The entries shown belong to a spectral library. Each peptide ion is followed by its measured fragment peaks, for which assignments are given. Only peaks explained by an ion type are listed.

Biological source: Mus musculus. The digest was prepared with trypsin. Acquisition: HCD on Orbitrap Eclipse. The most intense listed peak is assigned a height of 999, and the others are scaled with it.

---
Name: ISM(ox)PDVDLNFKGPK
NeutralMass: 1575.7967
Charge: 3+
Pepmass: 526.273
mz_values: [120.08, 129.10, 130.09, 147.11, 173.13, 185.09, 201.12, 213.09, 235.07, 244.17, 276.17, 284.16, 301.19, 312.16, 330.15, 345.70, 348.16, 402.24, 410.55, 427.18, 429.28, 459.57, 459.76, 504.94, 505.27, 509.29, 540.27, 566.80, 576.35, 606.33, 606.82, 615.33, 656.85, 673.37, 679.84, 688.85, 690.39, 700.36, 710.34, 732.37, 803.48, 918.50, 1017.57, 1132.60, 1229.65]
intensity_values: [69, 238, 23, 44, 99, 75, 89, 232, 88, 48, 24, 41, 164, 86, 86, 22, 24, 84, 21, 157, 71, 22, 43, 20, 30, 106, 31, 79, 99, 65, 54, 999, 119, 31, 34, 72, 191, 67, 35, 56, 135, 257, 166, 119, 257]
label: ["imm. F", "y1-18", "y1-17", "y1", "a2", "int(PD-28)", "b2", "int(PD)", "int(SM(ox))", "y2", "int(FK)", "y3-17", "y3", "int(PDV)", "b3-18", "y6^2+", "b3", "y7^2+", "y11^3+", "int(PDVD)", "y4", "y12^3+", "y8^2+", "prec-64^3+", "prec-64^3+ 13C", "y9^2+", "int(PDVDL)", "y10^2+", "y5", "y11-18^2+", "y11-17^2+", "y11^2+", "y12-64^2+", "y6-17", "y12-18^2+", "y12^2+", "y6", "y13-64^2+", "b7-64", "y13^2+", "y7", "y8", "y9", "y10", "y11"]
Assignment confidence: 0.99

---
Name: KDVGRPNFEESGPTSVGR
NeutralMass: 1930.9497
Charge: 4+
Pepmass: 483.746
mz_values: [120.08, 175.12, 215.11, 226.12, 232.14, 308.67, 331.21, 418.24, 457.75, 501.28, 513.76, 519.29, 522.27, 556.32, 578.28, 586.79, 598.33, 616.34, 621.30, 630.31, 649.81, 655.35, 658.82, 742.39, 786.38]
intensity_values: [646, 449, 139, 146, 301, 401, 355, 999, 153, 133, 171, 778, 411, 97, 173, 263, 215, 314, 234, 116, 269, 130, 426, 164, 100]
label: ["imm. F", "y1", "y2-17", "b2-18", "y2", "y6^2+", "y3", "y4", "b8^2+", "y5-18", "b9-17^2+", "y5", "b9^2+", "b5", "b10-17^2+", "b10^2+", "y6-18", "y6", "b11-18^2+", "b11^2+", "b12-18^2+", "y7-18", "b12^2+", "y8-18", "y15-18^2+"]
Assignment confidence: 0.99

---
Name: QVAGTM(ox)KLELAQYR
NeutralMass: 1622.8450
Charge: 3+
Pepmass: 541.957
mz_values: [102.05, 136.08, 175.12, 200.14, 210.12, 228.13, 282.14, 321.16, 325.69, 338.18, 414.23, 466.24, 510.79, 535.95, 536.29, 537.28, 584.32, 631.35, 634.84, 650.37, 654.35, 654.84, 663.35, 666.87, 689.86, 690.37, 698.87, 699.37, 714.37, 761.39, 779.41, 892.49, 957.48, 1020.59]
intensity_values: [97, 229, 252, 579, 181, 163, 95, 103, 257, 213, 110, 420, 121, 492, 528, 796, 155, 263, 165, 930, 137, 110, 363, 700, 117, 137, 516, 544, 113, 110, 999, 646, 154, 224]
label: ["imm. E", "imm. Y", "y1", "a2", "b2-18", "b2", "b3-17", "y2-17", "y5^2+", "y2", "b8-18^2+", "y3", "y8^2+", "prec-18^3+", "prec-18^3+ 13C", "y4", "y9^2+", "y11-64^2+", "y10^2+", "y5", "y11-18^2+", "y11-17^2+", "y11^2+", "y12-64^2+", "y12-18^2+", "y12-18^2+ 13C", "y12^2+", "y12^2+ 13C", "b7-18", "y6-18", "y6", "y7", "b9-17", "y8"]
Assignment confidence: 0.99